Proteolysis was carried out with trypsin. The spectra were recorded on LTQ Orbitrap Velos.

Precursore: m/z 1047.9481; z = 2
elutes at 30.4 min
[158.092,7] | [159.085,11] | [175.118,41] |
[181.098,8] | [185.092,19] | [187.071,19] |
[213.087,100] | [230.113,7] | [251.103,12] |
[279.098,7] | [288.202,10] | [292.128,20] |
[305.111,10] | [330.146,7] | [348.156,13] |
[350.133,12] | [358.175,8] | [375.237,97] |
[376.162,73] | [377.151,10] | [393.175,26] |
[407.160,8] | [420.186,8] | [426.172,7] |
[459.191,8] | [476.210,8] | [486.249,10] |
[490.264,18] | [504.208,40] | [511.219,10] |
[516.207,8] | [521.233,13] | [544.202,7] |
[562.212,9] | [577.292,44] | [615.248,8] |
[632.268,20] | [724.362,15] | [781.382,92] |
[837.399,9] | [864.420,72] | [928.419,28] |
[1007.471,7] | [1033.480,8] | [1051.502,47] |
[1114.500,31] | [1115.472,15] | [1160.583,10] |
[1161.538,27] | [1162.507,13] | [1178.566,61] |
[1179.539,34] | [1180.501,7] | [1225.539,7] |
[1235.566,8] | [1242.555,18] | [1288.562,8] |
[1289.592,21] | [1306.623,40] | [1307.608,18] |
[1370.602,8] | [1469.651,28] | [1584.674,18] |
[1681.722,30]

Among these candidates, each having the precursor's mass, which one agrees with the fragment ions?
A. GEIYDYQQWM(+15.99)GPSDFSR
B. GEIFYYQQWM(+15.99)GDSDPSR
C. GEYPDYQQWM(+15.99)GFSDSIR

Select C (GEYPDYQQWM(+15.99)GFSDSIR).

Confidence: very strong
Peaks accounted for: y1-NH3+ at 158.092; y1+ at 175.118; b2+ at 187.071; y2+ at 288.202; int GFS at 292.128; b3+ at 350.133; y3+ at 375.237; int YQQ at 420.186; y4+ at 490.264; int PDYQ at 504.208; b5-H2O+ at 544.202; b5+ at 562.212; y5+ at 577.292; int PDYQQ at 632.268; y6+ at 724.362; y7+ at 781.382; y8-CH4SO+ at 864.420; y8+ at 928.419; y9+ at 1114.500; y10-NH3+ at 1225.539; y10+ at 1242.555; y11-CH4SO+ at 1306.623; y11+ at 1370.602